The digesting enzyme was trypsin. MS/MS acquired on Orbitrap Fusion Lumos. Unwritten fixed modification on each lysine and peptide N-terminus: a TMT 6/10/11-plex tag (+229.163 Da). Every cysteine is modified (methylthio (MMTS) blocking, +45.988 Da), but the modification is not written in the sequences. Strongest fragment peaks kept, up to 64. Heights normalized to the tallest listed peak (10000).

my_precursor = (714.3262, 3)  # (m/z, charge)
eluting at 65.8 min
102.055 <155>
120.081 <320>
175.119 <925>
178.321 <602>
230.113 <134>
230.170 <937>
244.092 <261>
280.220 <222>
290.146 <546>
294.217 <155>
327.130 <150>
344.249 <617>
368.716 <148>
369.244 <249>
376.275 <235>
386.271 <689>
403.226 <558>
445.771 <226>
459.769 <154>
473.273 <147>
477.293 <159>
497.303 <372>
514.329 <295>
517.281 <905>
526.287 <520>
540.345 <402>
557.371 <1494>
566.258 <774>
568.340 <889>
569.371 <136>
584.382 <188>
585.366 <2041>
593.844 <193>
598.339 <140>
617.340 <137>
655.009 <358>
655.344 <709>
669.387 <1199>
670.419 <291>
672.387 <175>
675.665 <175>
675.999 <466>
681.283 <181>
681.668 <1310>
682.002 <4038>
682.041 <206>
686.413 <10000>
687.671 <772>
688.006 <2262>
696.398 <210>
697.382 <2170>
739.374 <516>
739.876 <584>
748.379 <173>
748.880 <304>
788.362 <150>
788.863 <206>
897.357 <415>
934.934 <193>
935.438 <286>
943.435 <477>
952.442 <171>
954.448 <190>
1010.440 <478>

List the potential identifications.
KCS[Phospho]LDISEDFEDR
Chance of being right: 99%

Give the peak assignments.
102.06 (immonium E), 120.08 (immonium F), 175.12 (y1), 230.17 (tag ion), 290.15 (y2), 294.22 (b1 2+), 368.72 (b2 2+), 403.23 (b3-H3PO4 2+), 459.77 (b4-H3PO4 2+), 517.28 (b5-H3PO4 2+), 566.26 (y4), 617.34 (b7-H3PO4 2+), 681.28 (y5), 681.67 (precursor-H3PO4 3+), 739.37 (b9-H3PO4 2+), 739.88 (b9-H3PO4 2+ isotope), 788.36 (b9 2+), 788.86 (b9 2+ isotope), 897.36 (y7), 934.93 (b12-H3PO4 2+), 935.44 (b12-H3PO4 2+ isotope), 1010.44 (y8)